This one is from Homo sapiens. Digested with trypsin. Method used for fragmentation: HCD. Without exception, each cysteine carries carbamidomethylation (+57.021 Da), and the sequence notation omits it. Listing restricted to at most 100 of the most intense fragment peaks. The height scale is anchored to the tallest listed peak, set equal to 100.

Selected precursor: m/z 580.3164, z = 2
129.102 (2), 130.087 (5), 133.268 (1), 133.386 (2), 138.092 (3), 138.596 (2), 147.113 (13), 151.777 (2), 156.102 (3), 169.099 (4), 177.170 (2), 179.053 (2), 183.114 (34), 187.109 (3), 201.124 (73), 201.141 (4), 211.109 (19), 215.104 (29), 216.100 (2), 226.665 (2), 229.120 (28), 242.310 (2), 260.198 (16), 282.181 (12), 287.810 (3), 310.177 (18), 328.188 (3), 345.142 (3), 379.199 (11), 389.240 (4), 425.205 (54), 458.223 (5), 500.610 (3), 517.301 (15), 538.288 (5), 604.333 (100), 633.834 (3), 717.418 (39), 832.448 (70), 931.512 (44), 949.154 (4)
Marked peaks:
- y1 +K, 147.113
- y2 +L, 260.198
- y3 +E, 389.240
- y4 +Q, 517.301
- y5 +S, 604.333
- y6 +L, 717.418
- y7 +D, 832.448
- y8 +V, 931.512
- b2 +EV, 229.120
- b3 +V, 328.188
- y1-H2O, 129.102
- y1-NH3, 130.087
- b2-H2O, 211.109
- b3-H2O, 310.177
- b4-H2O, 425.205
- b5-H2O, 538.288
- a2, 201.124
- internal-VD-CO, 187.109
- internal-VD, 215.104
- internal-SQ, 216.100
- internal-SQE, 345.142
Top hit: EVVDLSQELK (99%)
Molecular formula: C50H86N12O19; Calculated mass: 1158.6132 Da; Precursor mass error: +4.3 ppm; Matched intensity: 84%; Protein match: Sterile alpha motif domain-containing protein 15 (SAMD15, Q9P1V8); Protein's organism: Homo sapiens; Observed mass: 1158.618 Da